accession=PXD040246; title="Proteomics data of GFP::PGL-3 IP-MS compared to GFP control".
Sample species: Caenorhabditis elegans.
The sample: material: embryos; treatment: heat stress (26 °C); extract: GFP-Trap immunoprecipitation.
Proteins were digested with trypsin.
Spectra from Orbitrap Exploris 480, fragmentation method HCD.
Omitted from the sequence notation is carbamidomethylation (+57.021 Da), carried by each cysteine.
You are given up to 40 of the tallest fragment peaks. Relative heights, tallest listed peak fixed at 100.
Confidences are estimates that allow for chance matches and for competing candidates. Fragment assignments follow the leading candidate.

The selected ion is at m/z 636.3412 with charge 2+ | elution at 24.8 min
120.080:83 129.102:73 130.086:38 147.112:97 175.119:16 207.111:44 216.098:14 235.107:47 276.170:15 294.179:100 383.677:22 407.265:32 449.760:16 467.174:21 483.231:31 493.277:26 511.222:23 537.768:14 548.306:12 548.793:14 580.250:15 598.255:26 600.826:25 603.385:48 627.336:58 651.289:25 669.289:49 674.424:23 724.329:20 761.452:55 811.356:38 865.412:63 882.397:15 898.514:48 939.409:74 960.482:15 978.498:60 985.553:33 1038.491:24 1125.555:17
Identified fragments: 120.08 (imm(F)) | 129.10 (y1-18) | 130.09 (y1-17) | 147.11 (y1) | 216.10 (int SQ) | 276.17 (y2-18) | 294.18 (y2) | 383.68 (b8^2+) | 407.27 (y3) | 449.76 (y8^2+) | 483.23 (a5) | 493.28 (y9^2+) | 511.22 (b5) | 548.31 (y10-18^2+) | 548.79 (y10-17^2+) | 580.25 (b6-18) | 598.26 (b6) | 600.83 (y11^2+) | 603.39 (y5) | 627.34 (parent-18^2+) | 651.29 (b7-18) | 669.29 (b7) | 674.42 (y6) | 761.45 (y7) | 865.41 (b9) | 898.51 (y8) | 960.48 (b10-18) | 978.50 (b10) | 985.55 (y9) | 1125.56 (b11)
Match: ASQSHSAPVLFK, probability 99%
Modifications: none
Chemical formula: C57H90N16O17
Monoisotopic mass: 1270.6670 Da
Intensity explained: 79%
Protein match: Exportin-4 (CELE_Y69A2AR.16, Q95XI7)
Species: Caenorhabditis elegans